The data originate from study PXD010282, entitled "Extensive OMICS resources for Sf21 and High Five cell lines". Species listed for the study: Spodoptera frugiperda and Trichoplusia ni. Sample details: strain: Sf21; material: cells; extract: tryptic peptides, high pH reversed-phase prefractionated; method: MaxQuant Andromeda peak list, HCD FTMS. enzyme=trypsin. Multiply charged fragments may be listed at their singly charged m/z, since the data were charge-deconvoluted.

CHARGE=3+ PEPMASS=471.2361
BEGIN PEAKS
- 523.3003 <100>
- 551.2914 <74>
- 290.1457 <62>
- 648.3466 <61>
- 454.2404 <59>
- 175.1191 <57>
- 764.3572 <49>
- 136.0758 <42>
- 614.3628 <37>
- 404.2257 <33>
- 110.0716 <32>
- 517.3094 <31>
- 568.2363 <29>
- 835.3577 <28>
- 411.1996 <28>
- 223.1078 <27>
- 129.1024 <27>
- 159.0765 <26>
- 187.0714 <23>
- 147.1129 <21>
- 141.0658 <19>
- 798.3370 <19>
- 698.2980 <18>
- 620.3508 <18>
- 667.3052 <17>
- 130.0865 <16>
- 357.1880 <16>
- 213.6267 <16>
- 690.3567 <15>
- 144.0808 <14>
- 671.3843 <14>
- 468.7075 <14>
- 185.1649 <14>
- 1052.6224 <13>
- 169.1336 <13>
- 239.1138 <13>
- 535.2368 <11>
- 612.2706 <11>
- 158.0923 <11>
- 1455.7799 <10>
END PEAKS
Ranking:
#1 AERPPPPVYDDR [99%]
Modified residues: none | Formula: C62H94N18O20 | Calculated monoisotopic mass: 1410.6892 Da | Precursor mass error: -1.9 ppm | Cleavages seen: 8 of 11 | Protein: RNA-binding protein 4.1 isoform X1 (LOC118275408, A0A2H1V535) | Position in protein: 148-159 | Species: Spodoptera frugiperda
Identified fragments:
523.30  a5+
551.29  b5+
290.15  y2+
648.35  b6+
454.24  b4+
175.12  y1+
764.36  y6+
136.08  imm. Y
568.24  y4+
620.35  a6+
667.31  y5+
357.19  b3+
158.09  y1-NH3+